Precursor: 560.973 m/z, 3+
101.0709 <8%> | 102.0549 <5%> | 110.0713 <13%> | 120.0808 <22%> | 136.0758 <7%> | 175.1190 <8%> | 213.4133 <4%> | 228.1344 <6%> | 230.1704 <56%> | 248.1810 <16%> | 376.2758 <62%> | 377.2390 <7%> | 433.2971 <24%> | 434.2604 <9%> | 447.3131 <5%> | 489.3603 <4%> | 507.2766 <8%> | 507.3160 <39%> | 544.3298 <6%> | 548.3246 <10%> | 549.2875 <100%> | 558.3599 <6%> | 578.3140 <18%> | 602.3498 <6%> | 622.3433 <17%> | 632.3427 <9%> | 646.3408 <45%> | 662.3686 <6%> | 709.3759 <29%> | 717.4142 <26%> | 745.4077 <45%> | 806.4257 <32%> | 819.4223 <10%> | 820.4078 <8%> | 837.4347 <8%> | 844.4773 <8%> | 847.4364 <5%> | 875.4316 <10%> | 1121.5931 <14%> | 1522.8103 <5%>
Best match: (tmt)-FGDPVVQSDMK(tmt)
How sure: 0.99
Alternative assignments: none found
Modifications: a TMT 6/10/11-plex tag on the N-terminus and a TMT 6/10/11-plex tag on K11
Calculated mass: 1679.8958 Da
Intensity explained: 70%
Bonds covered: 10 of 10
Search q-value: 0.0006
From protein: Heat shock 70 kDa protein 1A (HSPA1A, P0DMV8)
Residues: 78-88
Species: Homo sapiens
Measured neutral mass: 1679.897 Da
Identified fragments:
101.0709 <8%> <Imm-Q> | 102.0549 <5%> <n/a> | 110.0713 <13%> <n/a> | 120.0808 <22%> <Imm-F> | 136.0758 <7%> <n/a> | 175.1190 <8%> <n/a> | 213.4133 <4%> <n/a> | 228.1344 <6%> <internal-VQ> | 230.1704 <56%> <whole tag> | 248.1810 <16%> <n/a> | 376.2758 <62%> <y1> | 377.2390 <7%> <b1> | 433.2971 <24%> <n/a> | 434.2604 <9%> <b2> | 447.3131 <5%> <n/a> | 489.3603 <4%> <n/a> | 507.2766 <8%> <n/a> | 507.3160 <39%> <y2> | 544.3298 <6%> <n/a> | 548.3246 <10%> <n/a> | 549.2875 <100%> <b3> | 558.3599 <6%> <n/a> | 578.3140 <18%> <n/a> | 602.3498 <6%> <n/a> | 622.3433 <17%> <y3> | 632.3427 <9%> <n/a> | 646.3408 <45%> <b4> | 662.3686 <6%> <n/a> | 709.3759 <29%> <y4> | 717.4142 <26%> <a5> | 745.4077 <45%> <b5> | 806.4257 <32%> <n/a> | 819.4223 <10%> <y5-H2O> | 820.4078 <8%> <y5-NH3> | 837.4347 <8%> <y5> | 844.4773 <8%> <b6> | 847.4364 <5%> <n/a> | 875.4316 <10%> <n/a> | 1121.5931 <14%> <n/a> | 1522.8103 <5%> <n/a>

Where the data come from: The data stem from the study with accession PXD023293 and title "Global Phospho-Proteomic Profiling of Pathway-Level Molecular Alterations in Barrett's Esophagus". The sample originates from Homo sapiens. Sample conditions: material: esophageal biopsy; multiplexed: Barrett's esophagus, paired adjacent normal and non-Barrett's control biopsies. Peptides were generated by digestion with trypsin. Instrument = Q Exactive HF-X. Peaks come from MaxQuant's processed lists, in which most multiply charged fragments are given as 1+.